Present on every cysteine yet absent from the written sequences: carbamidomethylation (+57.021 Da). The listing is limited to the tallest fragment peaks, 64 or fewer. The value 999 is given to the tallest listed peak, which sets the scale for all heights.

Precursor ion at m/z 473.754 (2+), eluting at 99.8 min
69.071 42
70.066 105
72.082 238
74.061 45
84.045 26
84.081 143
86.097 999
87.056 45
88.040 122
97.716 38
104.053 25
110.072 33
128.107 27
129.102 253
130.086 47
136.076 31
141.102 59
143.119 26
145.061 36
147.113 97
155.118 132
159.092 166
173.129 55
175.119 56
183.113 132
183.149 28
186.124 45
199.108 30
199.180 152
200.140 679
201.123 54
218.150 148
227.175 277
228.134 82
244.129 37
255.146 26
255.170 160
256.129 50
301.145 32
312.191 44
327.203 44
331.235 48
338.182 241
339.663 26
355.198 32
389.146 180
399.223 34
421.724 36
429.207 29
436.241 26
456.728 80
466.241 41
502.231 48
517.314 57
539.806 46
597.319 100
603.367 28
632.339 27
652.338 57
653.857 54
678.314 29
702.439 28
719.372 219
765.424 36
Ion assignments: y1 +K 147.113, y2 +A 218.150, y3 +I 331.235, y4 +W 517.314, y5 +D 632.339, y6 +S 719.372, b2 +NI 228.134, y1-H2O 129.102, y1-NH3 130.086, y2-NH3 201.123, a1 87.056, a2 200.140, internal-SDW 389.146, internal-ISDW 502.231, Imm-K-NH3 84.081, Imm-L/I 86.097, Imm-D 88.040, Imm-W 159.092
Sequence: NISDWIAK (confidence 99%)
Modifications: none | Cleavages seen: 6 of 7 | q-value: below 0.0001 | Precursor neutral mass: 945.493 Da | Order not shown by the fragments: N1-I2

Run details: Organism(s): Staphylococcus aureus. Conditions of this sample: material: cytoplasmic proteins; method: label-free nanoLC-MS/MS. Cleaved with trypsin.